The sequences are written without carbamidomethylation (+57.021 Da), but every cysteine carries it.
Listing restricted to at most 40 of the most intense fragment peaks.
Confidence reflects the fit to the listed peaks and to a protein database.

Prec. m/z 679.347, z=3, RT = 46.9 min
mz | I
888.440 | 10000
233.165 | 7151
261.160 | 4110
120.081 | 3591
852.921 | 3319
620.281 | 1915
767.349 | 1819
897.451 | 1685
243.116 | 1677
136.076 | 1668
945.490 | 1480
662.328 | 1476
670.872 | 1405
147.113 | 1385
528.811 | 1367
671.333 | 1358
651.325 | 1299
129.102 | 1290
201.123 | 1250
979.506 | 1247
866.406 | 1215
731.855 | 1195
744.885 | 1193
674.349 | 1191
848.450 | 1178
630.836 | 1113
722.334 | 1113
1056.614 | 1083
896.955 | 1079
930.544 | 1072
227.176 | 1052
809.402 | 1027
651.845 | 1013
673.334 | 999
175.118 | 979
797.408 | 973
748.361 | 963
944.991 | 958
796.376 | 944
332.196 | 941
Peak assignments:
120.081 → F immonium
175.118 → y(1)
227.176 → internal LL
233.165 → a(2)
261.160 → b(2)
332.196 → b(3)
620.281 → y(5)
673.334 → prec-H2O^3
744.885 → y(13)^2
767.349 → y(6)
809.402 → y(14)^2
852.921 → y(15)^2
888.440 → y(16)^2
944.991 → y(17)^2
945.490 → y(17)^2 iso1
979.506 → y(8)
Match: FLASEASTHLLVFGMEQR
Confidence: 0.99
Competing matches: -
Modifications: none
Elemental formula: C91H142N24O27S
Theoretical neutral mass: 2035.0197 Da
Cleavages seen: 9 of 17

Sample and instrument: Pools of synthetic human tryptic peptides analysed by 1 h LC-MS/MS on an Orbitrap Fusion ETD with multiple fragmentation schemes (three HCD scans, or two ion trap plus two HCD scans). Sample conditions: run type: standard. Fragmented by HCD. Sample: chemically synthesised peptides.